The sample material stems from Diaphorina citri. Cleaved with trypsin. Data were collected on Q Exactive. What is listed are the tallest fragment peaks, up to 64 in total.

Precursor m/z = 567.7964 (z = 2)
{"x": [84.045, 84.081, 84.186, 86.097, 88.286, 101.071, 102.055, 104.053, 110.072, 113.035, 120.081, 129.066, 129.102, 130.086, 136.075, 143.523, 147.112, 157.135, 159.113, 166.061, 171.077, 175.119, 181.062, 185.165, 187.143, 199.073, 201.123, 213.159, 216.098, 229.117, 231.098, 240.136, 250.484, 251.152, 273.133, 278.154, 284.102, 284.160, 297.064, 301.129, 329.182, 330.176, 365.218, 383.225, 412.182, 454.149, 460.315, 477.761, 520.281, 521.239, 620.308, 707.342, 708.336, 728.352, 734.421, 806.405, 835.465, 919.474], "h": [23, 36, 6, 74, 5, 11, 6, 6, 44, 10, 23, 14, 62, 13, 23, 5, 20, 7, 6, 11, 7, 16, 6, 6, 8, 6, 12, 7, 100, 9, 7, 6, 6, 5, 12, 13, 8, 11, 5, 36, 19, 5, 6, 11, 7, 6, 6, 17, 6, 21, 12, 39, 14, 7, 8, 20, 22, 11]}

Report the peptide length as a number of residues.
A total of 11 residues.

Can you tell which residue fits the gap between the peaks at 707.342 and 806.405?
The interval measures 99.063 and matches valine (V), residue mass 99.068.

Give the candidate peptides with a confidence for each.
TNLVSVGGEMK [0.99]

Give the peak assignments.
216.098 = b2, 86.097 = L/I immonium, 129.102 = y1-H2O, 707.342 = y7, 84.081 = K-NH3 immonium, 84.045 = E-H2O immonium, 521.239 = y5, 806.405 = y8, 147.112 = y1, 329.182 = b3, 130.086 = y1-NH3, 278.154 = y2, 620.308 = y6, 104.053 = M immonium, 102.055 = E immonium, 199.073 = b2-NH3

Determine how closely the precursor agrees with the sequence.
We calculate m/z 567.7948, so the error is +2.8 ppm.

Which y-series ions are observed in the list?
y1, y2, y5, y6, y7 and y8.

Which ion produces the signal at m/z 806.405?
m/z 806.405 is labelled y8, which refers to the last 8 residues (VSVGGEMK), charge 1+.